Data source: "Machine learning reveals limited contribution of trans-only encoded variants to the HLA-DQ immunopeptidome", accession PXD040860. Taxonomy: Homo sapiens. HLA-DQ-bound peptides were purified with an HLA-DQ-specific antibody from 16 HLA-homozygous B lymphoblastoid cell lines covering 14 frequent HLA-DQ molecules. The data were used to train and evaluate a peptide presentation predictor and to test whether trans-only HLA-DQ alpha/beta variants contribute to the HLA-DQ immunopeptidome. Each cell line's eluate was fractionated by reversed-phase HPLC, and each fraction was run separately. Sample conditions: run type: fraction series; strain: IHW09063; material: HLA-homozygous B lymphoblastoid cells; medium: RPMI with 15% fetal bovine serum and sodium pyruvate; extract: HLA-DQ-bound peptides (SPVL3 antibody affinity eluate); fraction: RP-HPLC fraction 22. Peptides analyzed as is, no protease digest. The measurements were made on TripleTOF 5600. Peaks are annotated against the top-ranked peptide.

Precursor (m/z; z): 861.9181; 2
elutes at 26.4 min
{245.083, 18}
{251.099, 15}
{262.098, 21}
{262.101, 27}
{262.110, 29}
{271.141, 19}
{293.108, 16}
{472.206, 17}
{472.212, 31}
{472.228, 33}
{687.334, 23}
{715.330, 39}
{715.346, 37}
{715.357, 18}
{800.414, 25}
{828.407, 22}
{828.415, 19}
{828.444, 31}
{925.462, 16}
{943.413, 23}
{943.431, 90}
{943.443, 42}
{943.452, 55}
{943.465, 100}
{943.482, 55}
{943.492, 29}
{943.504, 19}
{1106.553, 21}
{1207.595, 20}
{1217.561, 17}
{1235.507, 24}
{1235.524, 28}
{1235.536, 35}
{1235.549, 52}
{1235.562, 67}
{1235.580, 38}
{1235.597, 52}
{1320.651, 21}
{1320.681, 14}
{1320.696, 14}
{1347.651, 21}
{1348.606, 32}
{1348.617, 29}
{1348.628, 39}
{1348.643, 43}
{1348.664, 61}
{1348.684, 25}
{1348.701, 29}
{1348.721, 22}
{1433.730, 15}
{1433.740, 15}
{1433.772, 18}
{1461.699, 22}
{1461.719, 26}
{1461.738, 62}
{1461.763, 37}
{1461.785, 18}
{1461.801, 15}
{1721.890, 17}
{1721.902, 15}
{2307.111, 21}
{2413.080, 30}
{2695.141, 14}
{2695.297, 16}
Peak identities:
245.083 → y2-NH3
262.101 → y2
472.212 → b4
472.228 → b9^2+
687.334 → a7
715.330 → b7
800.414 → a8
828.415 → b8
925.462 → b9-H2O
943.452 → b9
1217.561 → b11-H2O
1235.549 → b11
1320.651 → a12
1348.628 → y12-H2O
1348.643 → b12
1433.730 → a13
1461.719 → b13
Proposed peptide: RAEDGSVIDYELIDQ
Posterior probability: 0.99
Modifications: none
Formula: C73H115N19O29
Monoisotopic mass: 1721.8108 Da
Precursor neutral mass: 1721.822 Da
Order not fixed by the main ion series: R1-D4, G5-V7, Y10-E11, D14-Q15